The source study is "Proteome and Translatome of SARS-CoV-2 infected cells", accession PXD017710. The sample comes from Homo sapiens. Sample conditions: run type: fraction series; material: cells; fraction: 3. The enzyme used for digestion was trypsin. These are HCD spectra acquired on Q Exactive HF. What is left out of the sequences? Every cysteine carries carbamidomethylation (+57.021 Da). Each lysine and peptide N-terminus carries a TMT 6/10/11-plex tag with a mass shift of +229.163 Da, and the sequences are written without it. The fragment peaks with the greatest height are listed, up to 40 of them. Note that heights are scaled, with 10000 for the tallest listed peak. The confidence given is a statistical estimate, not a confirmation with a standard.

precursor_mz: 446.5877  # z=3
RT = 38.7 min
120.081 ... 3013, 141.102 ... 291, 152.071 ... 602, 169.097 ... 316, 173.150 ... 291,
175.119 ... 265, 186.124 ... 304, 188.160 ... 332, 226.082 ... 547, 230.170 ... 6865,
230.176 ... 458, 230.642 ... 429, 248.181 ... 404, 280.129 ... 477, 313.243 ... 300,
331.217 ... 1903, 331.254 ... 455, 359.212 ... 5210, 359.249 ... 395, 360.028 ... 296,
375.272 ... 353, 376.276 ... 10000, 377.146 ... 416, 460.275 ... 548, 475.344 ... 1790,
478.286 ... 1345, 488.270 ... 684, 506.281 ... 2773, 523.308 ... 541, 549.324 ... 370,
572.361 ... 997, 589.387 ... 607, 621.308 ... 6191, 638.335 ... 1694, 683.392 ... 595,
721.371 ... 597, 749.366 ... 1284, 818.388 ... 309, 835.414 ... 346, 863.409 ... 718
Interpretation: EFDQNVK - firm, 99%
Molecular formula: C54[13C]8H98N12[15N]2O18; Theoretical neutral mass: 1336.7393 Da; Precursor error: +1.5 ppm; Matched intensity: 81%; Cleavages seen: 6 of 6; From protein: Cysteine and histidine-rich domain-containing protein 1 (CHORDC1, Q9UHD1); Location: 275-281
Peaks accounted for:
- 376.276: y1
- 230.170: cleaved tag
- 621.308: b3
- 359.212: b1
- 120.081: F immonium
- 506.281: b2
- 331.217: a1
- 475.344: y2
- 478.286: a2
- 749.366: b4
- 572.361: y3-NH3
- 863.409: b5
- 488.270: b2-H2O
- 589.387: y3
- 721.371: a4
- 359.249: y1-NH3
- 835.414: a5